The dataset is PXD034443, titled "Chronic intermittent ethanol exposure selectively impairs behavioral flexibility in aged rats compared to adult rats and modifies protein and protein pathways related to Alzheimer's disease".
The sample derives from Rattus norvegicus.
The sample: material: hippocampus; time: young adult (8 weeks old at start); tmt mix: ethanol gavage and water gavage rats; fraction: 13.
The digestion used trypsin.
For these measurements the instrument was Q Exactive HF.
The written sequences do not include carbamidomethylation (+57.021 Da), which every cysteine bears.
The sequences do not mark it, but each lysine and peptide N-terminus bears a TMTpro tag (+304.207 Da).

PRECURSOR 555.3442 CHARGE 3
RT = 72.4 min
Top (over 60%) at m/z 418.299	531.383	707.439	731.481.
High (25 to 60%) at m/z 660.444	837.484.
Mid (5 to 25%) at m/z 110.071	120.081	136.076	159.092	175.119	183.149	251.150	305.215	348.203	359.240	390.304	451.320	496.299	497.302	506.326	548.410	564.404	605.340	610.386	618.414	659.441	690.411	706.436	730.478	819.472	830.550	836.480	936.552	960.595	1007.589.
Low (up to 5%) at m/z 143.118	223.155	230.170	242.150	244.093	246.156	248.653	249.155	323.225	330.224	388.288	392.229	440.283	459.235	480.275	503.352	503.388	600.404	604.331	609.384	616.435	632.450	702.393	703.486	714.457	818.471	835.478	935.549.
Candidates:
1. LLQAVEPIHLAR | 0.99
Chemical formula: C70[13C]7H131N19[15N]2O19; Calculated mass: 1663.0106 Da; Mass error: +0.1 ppm; Matched intensity: 35%; Bond coverage: 11 of 11; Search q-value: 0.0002; From protein: 26S proteasome non-ATPase regulatory subunit 5 (Psmd5, G3V8G2); Taxon: Rattus norvegicus; Stretches of unproven order: none
Ion assignments: 110.071 [H immonium] | 175.119 [y1] | 246.156 [y2] | 248.653 [y4++] | 305.215 [whole tag] | 348.203 [internal PIH] | 359.240 [y3] | 390.304 [a1] | 418.299 [b1] | 496.299 [y4] | 503.388 [a2] | 531.383 [b2] | 609.384 [y5] | 659.441 [b3] | 706.436 [y6] | 730.478 [b4] | 835.478 [y7]